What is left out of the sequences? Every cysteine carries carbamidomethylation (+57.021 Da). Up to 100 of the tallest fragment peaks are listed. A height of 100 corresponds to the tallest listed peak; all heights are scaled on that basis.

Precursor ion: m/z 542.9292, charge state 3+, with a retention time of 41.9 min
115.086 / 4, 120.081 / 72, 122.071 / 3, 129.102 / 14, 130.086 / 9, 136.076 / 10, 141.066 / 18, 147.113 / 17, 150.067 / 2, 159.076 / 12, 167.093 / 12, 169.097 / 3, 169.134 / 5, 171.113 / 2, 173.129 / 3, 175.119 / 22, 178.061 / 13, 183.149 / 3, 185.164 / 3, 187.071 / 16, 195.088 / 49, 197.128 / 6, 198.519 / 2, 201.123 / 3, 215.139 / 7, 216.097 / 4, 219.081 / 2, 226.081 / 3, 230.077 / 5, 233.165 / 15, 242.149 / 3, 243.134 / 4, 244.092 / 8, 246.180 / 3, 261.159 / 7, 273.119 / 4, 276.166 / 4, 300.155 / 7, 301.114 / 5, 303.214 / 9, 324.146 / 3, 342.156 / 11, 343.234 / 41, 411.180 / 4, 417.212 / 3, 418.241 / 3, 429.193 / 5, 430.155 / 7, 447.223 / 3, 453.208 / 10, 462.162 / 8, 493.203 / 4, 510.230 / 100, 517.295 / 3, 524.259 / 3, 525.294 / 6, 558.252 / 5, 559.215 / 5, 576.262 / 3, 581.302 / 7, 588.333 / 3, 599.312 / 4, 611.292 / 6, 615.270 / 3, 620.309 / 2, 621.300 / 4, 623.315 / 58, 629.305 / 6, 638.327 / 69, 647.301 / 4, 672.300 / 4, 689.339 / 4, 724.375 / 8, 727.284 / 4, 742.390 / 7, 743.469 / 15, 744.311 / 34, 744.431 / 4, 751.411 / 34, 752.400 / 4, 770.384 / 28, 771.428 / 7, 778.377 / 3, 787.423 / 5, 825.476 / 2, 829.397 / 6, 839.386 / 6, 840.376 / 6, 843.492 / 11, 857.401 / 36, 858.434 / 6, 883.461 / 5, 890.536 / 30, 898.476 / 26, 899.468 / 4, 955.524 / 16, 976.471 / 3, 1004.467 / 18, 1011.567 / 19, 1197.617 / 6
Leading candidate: KADNEGELFIGYDR (confidence 0.85)
PTMs: none | Error: -1.7 ppm | Observed mass: 1625.766 Da | Order taken from the database: K1-E5, Y12-D13
Marked peaks: y4 (510.23) | imm F (120.08) | y5 (623.32) | b8 (857.40) | b7 (744.31) | y6 (770.38) | y1 (175.12) | b9 (1004.47) | imm Y (136.08) | y3 (453.21) | internal ADNE (430.16) | internal GEL (300.16) | b8-NH3 (840.38) | b8-H2O (839.39) | b5 (558.25) | y7 (883.46) | internal ADN (301.11) | y2-NH3 (273.12) | b7-NH3 (727.28) | y4-NH3 (493.20) | b6 (615.27) | internal GELF (447.22) | a9 (976.47)

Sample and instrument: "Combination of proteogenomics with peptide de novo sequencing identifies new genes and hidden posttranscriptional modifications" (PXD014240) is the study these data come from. The sample was taken from Sordaria macrospora. The sample: strain: R19027 (wild type); genotype: wild type; genome: PRJNA391581; material: mycelium; time: 7 days; medium: BMM liquid medium; method: trypsin digestion, pH 8. Proteins were subjected to digestion with trypsin.